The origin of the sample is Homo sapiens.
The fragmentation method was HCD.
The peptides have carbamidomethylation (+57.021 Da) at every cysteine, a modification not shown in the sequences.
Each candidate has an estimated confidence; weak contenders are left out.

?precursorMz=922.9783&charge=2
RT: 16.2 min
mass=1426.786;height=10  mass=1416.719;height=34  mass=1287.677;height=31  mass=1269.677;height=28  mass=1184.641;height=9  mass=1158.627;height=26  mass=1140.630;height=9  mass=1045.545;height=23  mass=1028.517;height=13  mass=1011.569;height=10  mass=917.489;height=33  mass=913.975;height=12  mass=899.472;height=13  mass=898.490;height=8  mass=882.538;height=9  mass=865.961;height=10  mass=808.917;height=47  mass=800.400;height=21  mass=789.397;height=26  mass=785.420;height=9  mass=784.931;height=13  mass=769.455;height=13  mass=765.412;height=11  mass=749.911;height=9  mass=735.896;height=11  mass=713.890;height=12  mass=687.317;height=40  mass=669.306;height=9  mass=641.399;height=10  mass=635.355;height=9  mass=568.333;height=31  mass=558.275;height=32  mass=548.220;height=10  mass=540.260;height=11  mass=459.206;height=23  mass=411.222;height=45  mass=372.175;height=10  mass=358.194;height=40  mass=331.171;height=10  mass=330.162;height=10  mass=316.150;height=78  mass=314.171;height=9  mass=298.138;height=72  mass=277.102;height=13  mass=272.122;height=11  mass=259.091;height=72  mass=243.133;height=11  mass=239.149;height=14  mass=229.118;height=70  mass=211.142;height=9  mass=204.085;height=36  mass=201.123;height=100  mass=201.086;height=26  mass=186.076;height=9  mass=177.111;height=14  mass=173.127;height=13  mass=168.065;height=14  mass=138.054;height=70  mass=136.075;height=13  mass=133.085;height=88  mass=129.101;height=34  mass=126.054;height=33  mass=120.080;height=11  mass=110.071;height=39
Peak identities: 201.086 (int. EA); 201.123 (a(2)); 229.118 (b(2)); 243.133 (int. LE); 259.091 (y(2)-H2O); 272.122 (int. EAA); 277.102 (y(2)); 298.138 (b(3)-H2O); 314.171 (int. LEA); 316.150 (b(3)); 330.162 (int. SLE); 372.175 (int. LEE); 411.222 (b(4)-H2O); 459.206 (int. SLEE); 540.260 (b(5)-H2O); 548.220 (y(5)); 558.275 (b(5)); 669.306 (b(6)-H2O); 687.317 (b(6)); 713.890 (b(12)++); 765.412 (y(13)++); 784.931 (b(14)++); 789.397 (y(7)); 800.400 (b(7)); 808.917 (y(14)++); 899.472 (y(8)-H2O); 913.975 (p-H2O++); 917.489 (y(8)); 1028.517 (y(9)-NH3); 1045.545 (y(9)); 1140.630 (y(10)-H2O); 1158.627 (y(10)); 1184.641 (b(10)); 1269.677 (y(11)-H2O); 1287.677 (y(11)); 1416.719 (y(12)); 1426.786 (b(12))
Proposed sequence: DLSLEEIQKKLEAAEE
Estimated probability: 99%
Molecular formula: C79H133N19O31
Mass error: +0.3 ppm
Explained intensity: 64%
Cleavages seen: 12 of 15
Order taken from the database: D1-L2